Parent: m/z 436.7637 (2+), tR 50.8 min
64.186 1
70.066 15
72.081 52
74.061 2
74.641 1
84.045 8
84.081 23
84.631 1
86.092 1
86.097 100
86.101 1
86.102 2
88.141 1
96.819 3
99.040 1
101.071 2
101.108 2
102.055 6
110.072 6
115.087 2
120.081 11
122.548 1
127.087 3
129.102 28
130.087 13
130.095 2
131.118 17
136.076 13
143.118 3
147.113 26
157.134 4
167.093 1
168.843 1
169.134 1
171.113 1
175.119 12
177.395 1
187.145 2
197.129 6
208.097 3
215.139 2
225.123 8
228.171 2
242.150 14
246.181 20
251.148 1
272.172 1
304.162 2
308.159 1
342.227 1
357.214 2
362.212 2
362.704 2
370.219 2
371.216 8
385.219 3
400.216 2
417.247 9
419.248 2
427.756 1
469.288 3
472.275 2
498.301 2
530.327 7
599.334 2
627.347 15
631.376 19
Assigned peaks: 175.119 = y1 +R | 304.162 = y2 +E | 417.247 = y3 +I | 530.327 = y4 +I | 631.376 = y5 +T | 242.150 = b2 +LQ | 400.216 = y3-NH3 | 371.216 = y6-H2O++ | 225.123 = b2-NH3 | 427.756 = precursor-H2O++ | 74.061 = imm T | 84.045 = imm E-H2O | 86.097 = imm L/I | 101.071 = imm Q | 102.055 = imm E
Best candidate: LQTIIER
Reliability: favoured, 80%
Runners-up: other, outside chance, 20%

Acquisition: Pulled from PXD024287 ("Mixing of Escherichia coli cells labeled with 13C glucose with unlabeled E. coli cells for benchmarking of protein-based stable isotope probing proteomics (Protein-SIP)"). Sampled organism(s): Escherichia coli. Sample conditions: strain: K-12; material: cell pellet; medium: M9 minimal medium with glucose. Proteolysis was carried out with trypsin. Tandem mass spectra were obtained on Q Exactive Plus by means of HCD fragmentation.